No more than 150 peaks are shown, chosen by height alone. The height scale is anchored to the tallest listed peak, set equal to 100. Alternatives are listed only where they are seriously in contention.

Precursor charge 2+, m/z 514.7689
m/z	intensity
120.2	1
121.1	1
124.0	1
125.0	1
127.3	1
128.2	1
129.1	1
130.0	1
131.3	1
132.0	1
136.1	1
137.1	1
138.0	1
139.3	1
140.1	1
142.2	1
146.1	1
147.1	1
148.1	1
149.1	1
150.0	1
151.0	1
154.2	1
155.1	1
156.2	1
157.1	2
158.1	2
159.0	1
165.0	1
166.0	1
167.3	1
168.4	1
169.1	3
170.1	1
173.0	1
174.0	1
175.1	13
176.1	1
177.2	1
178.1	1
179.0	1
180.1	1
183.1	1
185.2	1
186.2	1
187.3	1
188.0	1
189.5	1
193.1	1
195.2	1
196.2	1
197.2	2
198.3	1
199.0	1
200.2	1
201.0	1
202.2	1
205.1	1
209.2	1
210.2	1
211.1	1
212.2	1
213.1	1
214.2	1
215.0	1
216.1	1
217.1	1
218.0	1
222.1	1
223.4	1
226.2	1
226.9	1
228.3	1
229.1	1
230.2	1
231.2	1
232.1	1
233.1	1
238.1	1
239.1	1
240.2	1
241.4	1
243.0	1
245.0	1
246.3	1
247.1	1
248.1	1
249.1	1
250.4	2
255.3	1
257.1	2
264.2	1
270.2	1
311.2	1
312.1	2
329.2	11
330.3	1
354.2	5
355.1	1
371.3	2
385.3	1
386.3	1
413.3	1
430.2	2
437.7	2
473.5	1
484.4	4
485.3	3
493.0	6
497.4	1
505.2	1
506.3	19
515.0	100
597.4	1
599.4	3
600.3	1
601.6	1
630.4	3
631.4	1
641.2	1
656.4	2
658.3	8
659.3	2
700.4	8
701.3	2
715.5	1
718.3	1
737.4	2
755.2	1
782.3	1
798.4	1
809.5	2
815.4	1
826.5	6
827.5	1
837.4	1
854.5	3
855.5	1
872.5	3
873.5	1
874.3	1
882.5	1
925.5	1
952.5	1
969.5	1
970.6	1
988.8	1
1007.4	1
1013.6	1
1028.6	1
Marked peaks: y1 +R = 175.1 | y3 +PV = 371.3 | y5 +PM = 599.4 | y6 +T = 700.4 | y7 +D = 815.4 | y8 +G = 872.5 | b2 +RG = 214.2 | b3 +D = 329.2 | b4 +T = 430.2 | b6 +PM = 658.3 | b8 +PV = 854.5 | y1-H2O = 157.1 | y1-NH3 = 158.1 | y2-NH3 = 257.1 | y3-NH3 = 354.2 | y7-NH3 = 798.4 | b2-NH3 = 197.2 | b3-H2O = 311.2 | b3-NH3 = 312.1 | b6-NH3 = 641.2 | b7-H2O = 737.4 | b8-NH3 = 837.4 | a1 = 129.1 | y3-NH3 iso1 = 355.1 | y5 iso1 = 600.3 | b6 iso1 = 659.3 | y6 iso1 = 701.3 | b8 iso1 = 855.5 | y8 iso1 = 873.5
Sequences that fit:
#1 RGDTPMPVR (99%)
Mods: none | Molecular formula: C42H73N15O13S | Precursor error: -0.0 ppm | Bond coverage: 6 of 8 | Precursor neutral mass: 1027.523 Da

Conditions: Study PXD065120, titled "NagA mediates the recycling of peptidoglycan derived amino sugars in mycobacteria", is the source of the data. Sample from Mycolicibacterium smegmatis. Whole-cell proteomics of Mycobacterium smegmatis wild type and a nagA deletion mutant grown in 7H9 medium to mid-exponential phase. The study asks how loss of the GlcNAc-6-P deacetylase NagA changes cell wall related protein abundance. Peptides were generated by digestion with trypsin. Instrument used: Orbitrap Fusion. Fragments were measured at unit resolution, so match them within 0.5 m/z.